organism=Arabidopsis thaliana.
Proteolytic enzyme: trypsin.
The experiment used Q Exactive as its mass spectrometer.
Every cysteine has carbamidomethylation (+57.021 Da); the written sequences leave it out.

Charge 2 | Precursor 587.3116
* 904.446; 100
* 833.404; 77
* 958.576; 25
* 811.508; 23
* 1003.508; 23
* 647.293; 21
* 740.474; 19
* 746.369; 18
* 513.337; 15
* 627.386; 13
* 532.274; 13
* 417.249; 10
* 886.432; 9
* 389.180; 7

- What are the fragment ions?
  417.249 y3 +LER
532.274 y4 +D
647.293 y5 +D
746.369 y6 +V
833.404 y7 +S
904.446 y8 +A
1003.508 y9 +V
886.432 y8-H2O

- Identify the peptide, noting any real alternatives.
  GLVASVDDLER
Estimated probability: 99%
Probably co-isolated: TNFAINPIGVK [z=2] - y6 627.386, y7 740.474, y8 811.508, y9 958.576